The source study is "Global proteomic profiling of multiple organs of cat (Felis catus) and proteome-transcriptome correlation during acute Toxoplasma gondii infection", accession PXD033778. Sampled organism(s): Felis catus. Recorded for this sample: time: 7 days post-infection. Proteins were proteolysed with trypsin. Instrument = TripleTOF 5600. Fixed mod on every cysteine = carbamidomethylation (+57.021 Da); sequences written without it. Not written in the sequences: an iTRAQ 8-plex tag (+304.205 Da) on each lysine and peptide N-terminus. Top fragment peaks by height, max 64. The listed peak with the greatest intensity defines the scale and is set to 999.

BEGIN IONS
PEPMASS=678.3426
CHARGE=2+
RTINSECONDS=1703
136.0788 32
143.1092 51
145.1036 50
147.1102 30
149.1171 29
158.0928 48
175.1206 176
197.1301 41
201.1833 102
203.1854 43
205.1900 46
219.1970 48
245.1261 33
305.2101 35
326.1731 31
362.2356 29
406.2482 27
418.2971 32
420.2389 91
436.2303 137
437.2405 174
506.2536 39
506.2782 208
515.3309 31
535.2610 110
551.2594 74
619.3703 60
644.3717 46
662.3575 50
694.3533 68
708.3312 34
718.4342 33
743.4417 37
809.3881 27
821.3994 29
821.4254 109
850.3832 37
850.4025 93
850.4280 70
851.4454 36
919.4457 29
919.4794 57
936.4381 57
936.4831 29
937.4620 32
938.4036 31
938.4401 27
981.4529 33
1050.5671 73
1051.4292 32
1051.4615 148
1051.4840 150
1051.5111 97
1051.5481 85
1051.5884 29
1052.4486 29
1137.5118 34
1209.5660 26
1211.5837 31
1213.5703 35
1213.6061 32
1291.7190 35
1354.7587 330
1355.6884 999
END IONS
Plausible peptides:
#1 DDISDMISR (confidence 0.99)
Elemental formula: C48[13C]7H94N15[15N]O21S | Monoisotopic mass: 1354.6705 Da | Precursor error: +0.1 ppm | Matched intensity: 21% | Source protein: Laminin subunit alpha 3 (LAMA3, A0ABI7WDR3) | Location: 2281-2289 | Organism: Felis catus | Neutral mass: 1354.671 Da
Fragment annotation: {"y4": 506.2782, "y1": 175.1206, "b2": 535.2610, "y7": 821.4254, "b5": 850.4025, "b1": 420.2389, "y8": 936.4381, "y1-NH3": 158.0928, "tag ion": 305.2101, "y6": 708.3312, "y2-NH3": 245.1261, "b6": 981.4529}
Another precursor seems to contribute: SNLVDNTNQVEVLQR, charge 3, m/z 678.37; its peaks: y4 515.3309, b3 619.3703, y5 644.3717, b4 718.4342, y6 743.4417